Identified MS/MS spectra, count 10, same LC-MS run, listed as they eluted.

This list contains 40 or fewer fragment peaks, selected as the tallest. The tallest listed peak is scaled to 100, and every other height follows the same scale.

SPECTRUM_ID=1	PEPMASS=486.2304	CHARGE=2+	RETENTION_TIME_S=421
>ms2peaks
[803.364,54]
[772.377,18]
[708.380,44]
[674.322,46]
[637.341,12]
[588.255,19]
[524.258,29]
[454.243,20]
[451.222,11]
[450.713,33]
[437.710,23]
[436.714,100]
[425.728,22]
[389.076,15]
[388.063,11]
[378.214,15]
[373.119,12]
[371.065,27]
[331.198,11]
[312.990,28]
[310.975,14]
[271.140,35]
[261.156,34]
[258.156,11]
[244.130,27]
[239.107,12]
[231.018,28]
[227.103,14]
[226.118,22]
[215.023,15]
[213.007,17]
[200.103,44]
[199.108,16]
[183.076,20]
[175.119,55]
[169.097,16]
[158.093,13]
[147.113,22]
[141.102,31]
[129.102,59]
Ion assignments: y1 175.119, y7 674.322, y8 803.364, y9++ 450.713, b2 169.097, y1-NH3 158.093, a2 141.102, GAA internal 200.103
ID: APEGNGAAER 90%
Mods: none
Monoisotopic mass: 970.4468 Da
Precursor mass error: -0.6 ppm
Explained intensity: 28%
Backbone bonds with an ion: 4 of 9
From protein: 2-oxoglutarate and iron-dependent oxygenase domain-containing protein 3 (OGFOD3, Q6PK18)
Position in protein: 11-20
Organism: Homo sapiens

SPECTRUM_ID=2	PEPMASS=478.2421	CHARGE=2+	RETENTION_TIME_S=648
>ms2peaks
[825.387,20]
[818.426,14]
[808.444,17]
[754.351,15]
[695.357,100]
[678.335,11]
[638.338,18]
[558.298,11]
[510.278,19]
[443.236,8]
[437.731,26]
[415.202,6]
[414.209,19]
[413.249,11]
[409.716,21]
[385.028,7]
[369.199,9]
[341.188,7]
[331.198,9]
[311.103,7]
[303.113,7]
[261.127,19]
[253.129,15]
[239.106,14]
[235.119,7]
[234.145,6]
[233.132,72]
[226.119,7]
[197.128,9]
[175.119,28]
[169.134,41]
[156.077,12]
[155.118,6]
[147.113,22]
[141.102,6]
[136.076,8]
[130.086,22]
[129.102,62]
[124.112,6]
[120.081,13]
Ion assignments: y1 156.077, y2 253.129, y4 510.278, y5 638.338, y6 695.357, y7 808.444, b2 261.127, y2-H2O 235.119, y6-NH3 678.335, b2-CH4SO 197.128, a2 233.132, GQTR internal 443.236
ID: M[+15.9949]LGQTRPH 99%
Mods: oxidation on M1
Monoisotopic mass: 954.4705 Da
Precursor mass error: -0.9 ppm
Explained intensity: 42%
Backbone bonds with an ion: 6 of 7
From protein: Focal adhesion kinase 1 (PTK2, Q05397)
Position in protein: 1045-1052
Organism: Homo sapiens

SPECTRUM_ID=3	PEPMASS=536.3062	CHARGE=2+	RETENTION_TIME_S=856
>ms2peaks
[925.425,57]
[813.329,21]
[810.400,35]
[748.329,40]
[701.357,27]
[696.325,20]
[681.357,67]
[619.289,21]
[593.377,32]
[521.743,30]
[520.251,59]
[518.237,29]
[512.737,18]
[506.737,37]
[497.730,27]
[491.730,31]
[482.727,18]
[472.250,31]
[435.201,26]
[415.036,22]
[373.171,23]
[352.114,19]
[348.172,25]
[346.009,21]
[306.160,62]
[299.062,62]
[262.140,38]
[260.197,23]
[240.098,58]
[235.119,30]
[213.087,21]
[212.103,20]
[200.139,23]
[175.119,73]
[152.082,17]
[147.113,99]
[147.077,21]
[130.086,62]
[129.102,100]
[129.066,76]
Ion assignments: y1 147.113, y2 260.197, y5 593.377, y1-H2O 129.102, y1-NH3 130.086, b6-NH3 696.325, b6-H2O++ 348.172, a2 200.139
ID: QVNHPHVIK 90%
Mods: none
Monoisotopic mass: 1070.5985 Da
Precursor mass error: -0.6 ppm
Explained intensity: 25%
Backbone bonds with an ion: 3 of 8
From protein: Proto-oncogene tyrosine-protein kinase receptor Ret (RET, P07949)
Position in protein: 781-789
Organism: Homo sapiens

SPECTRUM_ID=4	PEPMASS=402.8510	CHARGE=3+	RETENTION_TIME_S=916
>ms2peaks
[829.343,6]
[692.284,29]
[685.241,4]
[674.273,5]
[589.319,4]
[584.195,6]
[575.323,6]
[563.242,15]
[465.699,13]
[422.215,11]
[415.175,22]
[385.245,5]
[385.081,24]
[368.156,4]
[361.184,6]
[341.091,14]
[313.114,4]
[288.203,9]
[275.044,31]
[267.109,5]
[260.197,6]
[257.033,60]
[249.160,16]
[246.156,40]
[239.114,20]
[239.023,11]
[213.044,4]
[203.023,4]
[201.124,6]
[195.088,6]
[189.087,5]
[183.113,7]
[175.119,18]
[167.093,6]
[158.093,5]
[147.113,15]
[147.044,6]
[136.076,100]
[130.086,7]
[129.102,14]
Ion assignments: y1 175.119, y2 246.156, y3 361.184, y5 563.242, y6 692.284, y7 829.343, y7++ 415.175, y8++ 465.699, y1-NH3 158.093, y6-H2O 674.273, a2 249.160, TH internal 239.114, HE internal 267.109, THE internal 368.156, imm Y 136.076
ID: YITHESDDAR 99%
Mods: none
Monoisotopic mass: 1205.5313 Da
Precursor mass error: -0.1 ppm
Explained intensity: 53%
Backbone bonds with an ion: 7 of 9

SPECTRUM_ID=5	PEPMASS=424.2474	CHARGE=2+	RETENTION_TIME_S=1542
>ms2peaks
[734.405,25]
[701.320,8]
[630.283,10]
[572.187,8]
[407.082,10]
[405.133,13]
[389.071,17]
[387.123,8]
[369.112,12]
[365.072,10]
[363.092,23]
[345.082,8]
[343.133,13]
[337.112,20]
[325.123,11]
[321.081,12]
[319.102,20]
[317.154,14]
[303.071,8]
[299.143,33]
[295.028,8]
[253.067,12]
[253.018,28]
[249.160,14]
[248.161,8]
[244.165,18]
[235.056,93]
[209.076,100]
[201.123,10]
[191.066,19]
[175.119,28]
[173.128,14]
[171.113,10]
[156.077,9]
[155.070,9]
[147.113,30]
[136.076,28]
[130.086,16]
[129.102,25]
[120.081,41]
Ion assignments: y1 147.113, y2 248.161, y7 734.405, b2 171.113, y1-H2O 129.102, y1-NH3 130.086
ID: LGSQTLTK 90%
Mods: none
Monoisotopic mass: 846.4811 Da
Precursor mass error: -1.0 ppm
Explained intensity: 14%
Backbone bonds with an ion: 4 of 7
From protein: GTPase IMAP family member 2 (GIMAP2, Q9UG22)
Position in protein: 52-59
Organism: Homo sapiens

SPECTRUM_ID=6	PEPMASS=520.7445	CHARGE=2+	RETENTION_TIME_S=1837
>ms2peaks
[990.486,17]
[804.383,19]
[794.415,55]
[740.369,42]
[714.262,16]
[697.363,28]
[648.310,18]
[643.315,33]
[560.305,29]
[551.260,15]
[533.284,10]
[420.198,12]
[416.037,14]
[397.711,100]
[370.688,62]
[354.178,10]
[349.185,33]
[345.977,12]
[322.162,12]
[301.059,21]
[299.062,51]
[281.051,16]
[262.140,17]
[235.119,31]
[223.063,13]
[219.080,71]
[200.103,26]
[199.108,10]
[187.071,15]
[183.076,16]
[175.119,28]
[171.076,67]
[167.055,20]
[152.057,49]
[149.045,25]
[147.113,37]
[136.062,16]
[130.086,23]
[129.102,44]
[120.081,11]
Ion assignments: y1 147.113, y2 262.140, y5 560.305, y6 697.363, y6++ 349.185, y7 794.415, y7++ 397.711, y1-H2O 129.102, y1-NH3 130.086, a2 219.080, PHNA internal 420.198, PHNAL internal 533.284, PHNALD internal 648.310
ID: DMPHNALDK 99%
Mods: none
Monoisotopic mass: 1039.4757 Da
Precursor mass error: -1.2 ppm
Explained intensity: 42%
Backbone bonds with an ion: 5 of 8
From protein: Protein-tyrosine kinase 2-beta (PTK2B, Q14289)
Position in protein: 189-197
Organism: Homo sapiens

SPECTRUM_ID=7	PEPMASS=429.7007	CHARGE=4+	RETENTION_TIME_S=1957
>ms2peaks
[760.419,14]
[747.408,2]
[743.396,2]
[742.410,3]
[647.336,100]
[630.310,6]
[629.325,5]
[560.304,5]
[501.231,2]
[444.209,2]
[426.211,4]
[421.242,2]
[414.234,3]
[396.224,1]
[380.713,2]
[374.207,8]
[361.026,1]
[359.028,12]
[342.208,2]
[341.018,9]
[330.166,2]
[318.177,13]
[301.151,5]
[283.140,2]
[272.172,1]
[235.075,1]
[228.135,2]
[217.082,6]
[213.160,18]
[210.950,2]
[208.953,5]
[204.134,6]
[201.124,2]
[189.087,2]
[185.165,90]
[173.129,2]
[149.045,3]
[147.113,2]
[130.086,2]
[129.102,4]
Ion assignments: y1 147.113, y2 204.134, y7++ 426.211, b2 235.075, y1-H2O 129.102, y1-NH3 130.086
ID: M[+15.9949]STSQNSIPFEHHGK 90%
Mods: oxidation on M1
Monoisotopic mass: 1714.7733 Da
Precursor mass error: +0.2 ppm
Explained intensity: 6%
Backbone bonds with an ion: 4 of 14
From protein: Isoform 2 of Casein kinase I isoform delta (CSNK1D, P48730-2)
Position in protein: 395-409
Organism: Homo sapiens

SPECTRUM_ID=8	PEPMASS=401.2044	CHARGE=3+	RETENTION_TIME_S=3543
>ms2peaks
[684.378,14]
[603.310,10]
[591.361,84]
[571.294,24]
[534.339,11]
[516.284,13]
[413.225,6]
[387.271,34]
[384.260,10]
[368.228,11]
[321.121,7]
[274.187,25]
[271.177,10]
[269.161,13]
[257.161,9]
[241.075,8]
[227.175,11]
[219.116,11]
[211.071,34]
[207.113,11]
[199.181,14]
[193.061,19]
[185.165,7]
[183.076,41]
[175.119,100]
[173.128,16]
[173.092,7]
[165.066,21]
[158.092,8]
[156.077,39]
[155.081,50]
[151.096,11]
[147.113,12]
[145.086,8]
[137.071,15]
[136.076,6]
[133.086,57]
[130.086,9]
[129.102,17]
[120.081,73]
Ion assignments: y1 175.119, y3 413.225, y5 571.294, y6 684.378, y1-NH3 158.092
ID: DGVM[+15.9949]VLSATHR 90%
Mods: oxidation on M4
Monoisotopic mass: 1200.5921 Da
Precursor mass error: -0.6 ppm
Explained intensity: 17%
Backbone bonds with an ion: 4 of 10
From protein: 5'-AMP-activated protein kinase subunit beta-1 (PRKAB1, Q9Y478)
Position in protein: 246-256
Organism: Homo sapiens

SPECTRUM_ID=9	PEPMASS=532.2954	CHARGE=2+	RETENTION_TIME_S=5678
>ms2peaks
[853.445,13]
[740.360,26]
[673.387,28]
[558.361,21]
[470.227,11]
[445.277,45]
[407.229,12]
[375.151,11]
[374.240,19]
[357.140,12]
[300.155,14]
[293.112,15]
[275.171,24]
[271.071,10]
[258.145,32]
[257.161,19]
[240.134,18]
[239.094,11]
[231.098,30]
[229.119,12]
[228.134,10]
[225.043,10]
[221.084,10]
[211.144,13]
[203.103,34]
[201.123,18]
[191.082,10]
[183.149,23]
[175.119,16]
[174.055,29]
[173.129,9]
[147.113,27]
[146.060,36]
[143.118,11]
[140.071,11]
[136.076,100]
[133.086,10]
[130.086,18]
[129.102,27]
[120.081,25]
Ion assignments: y1 147.113, y3 407.229, y6 740.360, y7 853.445, b2 211.144, y1-H2O 129.102, y1-NH3 130.086, a2 183.149, imm F 120.081, imm Y 136.076
ID: IPLFGEPYK 99%
Mods: none
Monoisotopic mass: 1062.5750 Da
Precursor mass error: +1.2 ppm
Explained intensity: 34%
Backbone bonds with an ion: 4 of 8
From protein: AF4/FMR2 family member 1 (AFF1, P51825)
Position in protein: 38-46
Organism: Homo sapiens

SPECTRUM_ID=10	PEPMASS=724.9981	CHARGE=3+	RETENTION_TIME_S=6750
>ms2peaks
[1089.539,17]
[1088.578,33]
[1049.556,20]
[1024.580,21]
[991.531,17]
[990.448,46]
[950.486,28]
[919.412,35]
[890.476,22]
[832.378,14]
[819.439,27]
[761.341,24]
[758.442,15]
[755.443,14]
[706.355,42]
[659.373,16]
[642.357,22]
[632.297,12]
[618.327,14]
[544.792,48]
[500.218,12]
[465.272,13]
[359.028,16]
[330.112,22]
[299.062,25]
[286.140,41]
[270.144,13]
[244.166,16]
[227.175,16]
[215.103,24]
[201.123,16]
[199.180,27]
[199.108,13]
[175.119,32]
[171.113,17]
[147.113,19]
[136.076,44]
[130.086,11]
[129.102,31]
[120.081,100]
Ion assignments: y1 175.119, y5 632.297, y6 761.341, y7 832.378, y8 919.412, y9 990.448, b3-H2O 330.112, b5-H2O 500.218, imm F 120.081
ID: EAM[+15.9949]VAFFNSAVASAEEEQAR 90%
Mods: oxidation on M3
Monoisotopic mass: 2171.9793 Da
Precursor mass error: -3.2 ppm
Explained intensity: 30%
Backbone bonds with an ion: 6 of 19
From protein: Golgin subfamily A member 2 (GOLGA2, Q08379)
Position in protein: 734-753
Organism: Homo sapiens

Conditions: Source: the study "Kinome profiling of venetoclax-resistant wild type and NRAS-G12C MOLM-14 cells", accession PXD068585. Sample source (organism): Homo sapiens. The study asks how acute myeloid leukemia cells become resistant to venetoclax and gilteritinib, with RAS pathway stimulation as the suspected cause. Kinome profiling by multiplexed kinase inhibitor bead enrichment compared MOLM-14 cells with wild type or G12C-mutant NRAS, either treatment-naive or venetoclax resistant. The sample: strain: MOLM-14; material: cells; genotype: NRAS G12C; extract: multiplexed kinase inhibitor bead enrichment. The sample was digested using trypsin. Precursors were fragmented using HCD; instrument: Q Exactive HF.